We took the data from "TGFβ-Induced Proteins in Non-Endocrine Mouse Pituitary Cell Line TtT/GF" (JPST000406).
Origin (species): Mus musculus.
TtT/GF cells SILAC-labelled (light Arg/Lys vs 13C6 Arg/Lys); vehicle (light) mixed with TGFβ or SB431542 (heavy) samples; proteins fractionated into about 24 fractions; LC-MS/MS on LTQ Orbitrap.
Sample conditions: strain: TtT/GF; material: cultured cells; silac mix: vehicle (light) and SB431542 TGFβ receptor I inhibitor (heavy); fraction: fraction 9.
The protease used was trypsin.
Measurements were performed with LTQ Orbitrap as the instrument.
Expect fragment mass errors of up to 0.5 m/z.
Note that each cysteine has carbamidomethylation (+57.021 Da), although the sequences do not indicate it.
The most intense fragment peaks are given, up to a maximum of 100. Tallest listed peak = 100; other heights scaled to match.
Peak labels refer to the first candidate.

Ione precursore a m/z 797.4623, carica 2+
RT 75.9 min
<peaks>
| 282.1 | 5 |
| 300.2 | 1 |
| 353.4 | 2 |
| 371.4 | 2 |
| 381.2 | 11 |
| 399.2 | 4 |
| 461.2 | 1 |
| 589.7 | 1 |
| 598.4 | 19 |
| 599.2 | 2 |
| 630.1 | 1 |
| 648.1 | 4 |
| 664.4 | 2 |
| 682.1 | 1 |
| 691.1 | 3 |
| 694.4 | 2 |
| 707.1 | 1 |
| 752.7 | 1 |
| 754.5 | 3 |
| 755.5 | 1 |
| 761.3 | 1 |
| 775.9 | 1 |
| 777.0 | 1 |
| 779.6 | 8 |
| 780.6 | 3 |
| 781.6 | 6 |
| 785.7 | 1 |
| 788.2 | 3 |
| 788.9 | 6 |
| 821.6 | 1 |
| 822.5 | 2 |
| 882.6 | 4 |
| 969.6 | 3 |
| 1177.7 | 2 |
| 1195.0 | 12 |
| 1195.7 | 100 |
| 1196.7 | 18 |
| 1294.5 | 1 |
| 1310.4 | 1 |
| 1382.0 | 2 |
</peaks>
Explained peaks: b3-H2O+ at 282.1 | b3+ at 300.2 | b4-H2O+ at 381.2 | b4+ at 399.2 | y11++ at 598.4 | y12++ at 648.1 | y7+ at 781.6 | y9+ at 969.6 | y11-H2O+ at 1177.7 | y11+ at 1195.7 | y11+ isotope at 1196.7
Match: VLSVPESTPFTAVLK[+6.0201]
P(correct): 90%
Runners-up: n/a
Modified residues: a heavy SILAC label on K15; Monoisotopic mass: 1592.9121 Da; Precursor mass error: -1.3 ppm; Matched intensity: 71%; Cleavages seen: 4 of 14; Protein: Ubiquitin-fold modifier 1 (Ufm1, P61961); Protein's organism: Mus musculus